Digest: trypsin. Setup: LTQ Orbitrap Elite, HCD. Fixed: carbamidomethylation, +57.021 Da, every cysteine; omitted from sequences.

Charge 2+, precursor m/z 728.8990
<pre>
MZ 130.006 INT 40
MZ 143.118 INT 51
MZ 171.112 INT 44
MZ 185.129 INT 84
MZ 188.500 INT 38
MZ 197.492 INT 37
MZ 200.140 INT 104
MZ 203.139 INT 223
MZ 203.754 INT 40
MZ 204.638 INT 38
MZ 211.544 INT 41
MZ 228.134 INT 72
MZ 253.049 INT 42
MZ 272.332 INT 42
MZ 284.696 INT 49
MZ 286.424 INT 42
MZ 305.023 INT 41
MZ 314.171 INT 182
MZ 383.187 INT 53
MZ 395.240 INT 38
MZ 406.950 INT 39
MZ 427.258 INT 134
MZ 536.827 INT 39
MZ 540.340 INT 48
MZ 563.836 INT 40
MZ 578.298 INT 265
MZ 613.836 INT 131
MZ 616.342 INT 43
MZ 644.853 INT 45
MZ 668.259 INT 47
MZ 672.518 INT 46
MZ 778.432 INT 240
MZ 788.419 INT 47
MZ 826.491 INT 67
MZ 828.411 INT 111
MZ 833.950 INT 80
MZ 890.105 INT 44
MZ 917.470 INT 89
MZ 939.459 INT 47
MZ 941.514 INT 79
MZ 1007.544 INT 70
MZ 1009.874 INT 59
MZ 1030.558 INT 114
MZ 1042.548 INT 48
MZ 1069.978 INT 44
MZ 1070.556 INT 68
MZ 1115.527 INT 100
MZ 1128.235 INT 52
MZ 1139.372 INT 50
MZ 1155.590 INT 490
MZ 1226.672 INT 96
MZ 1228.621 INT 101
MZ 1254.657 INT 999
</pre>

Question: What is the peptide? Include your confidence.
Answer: LAELIEQDKDVIA
Confidence: very strong, 99%

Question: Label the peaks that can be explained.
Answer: {"b2": 185.129, "y2": 203.139, "b3": 314.171, "b4": 427.258, "b5": 540.340, "b10^2": 578.298, "y7": 788.419, "b10": 1155.590, "a11": 1226.672, "b11": 1254.657}

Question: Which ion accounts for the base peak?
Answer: Identity of m/z 1254.657: b11 - the first 11 residues (LAELIEQDKDV), charge 1+.